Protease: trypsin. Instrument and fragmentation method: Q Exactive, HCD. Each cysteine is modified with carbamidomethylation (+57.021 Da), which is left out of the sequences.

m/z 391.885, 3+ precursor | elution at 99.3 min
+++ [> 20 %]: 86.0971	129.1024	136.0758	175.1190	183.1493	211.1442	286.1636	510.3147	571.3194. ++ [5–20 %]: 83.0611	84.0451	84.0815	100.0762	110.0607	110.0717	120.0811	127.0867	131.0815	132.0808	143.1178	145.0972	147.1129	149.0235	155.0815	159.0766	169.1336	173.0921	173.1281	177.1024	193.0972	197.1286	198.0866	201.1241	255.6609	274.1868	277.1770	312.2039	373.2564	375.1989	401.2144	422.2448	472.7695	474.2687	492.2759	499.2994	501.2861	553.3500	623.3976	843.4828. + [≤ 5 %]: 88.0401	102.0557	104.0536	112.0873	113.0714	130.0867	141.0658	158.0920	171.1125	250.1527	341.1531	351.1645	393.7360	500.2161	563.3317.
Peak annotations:
* 175.1190 = y1
* 274.1868 = y2
* 373.2564 = y3
* 510.3147 = y4
* 255.6609 = y4(2+)
* 623.3976 = y5
* 312.2039 = y5(2+)
* 393.7360 = y6(2+)
* 843.4828 = y7
* 422.2448 = y7(2+)
* 472.7695 = y8(2+)
* 173.0921 = b2
* 158.0920 = y1-17
* 492.2759 = y9-18(2+)
* 155.0815 = b2-18
* 145.0972 = a2
* 86.0971 = imm(L/I)
* 110.0717 = imm(H)
* 112.0873 = imm(R-17)
* 136.0758 = imm(Y)
Possible identities:
#1 ATGTGYLHVVR: very strong
Modified residues: none; Calculated mass: 1172.6302 Da; Intensity explained: 34%; Backbone bonds with an ion: 9 of 10; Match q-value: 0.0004; Residues whose order the peaks leave open: A1-T2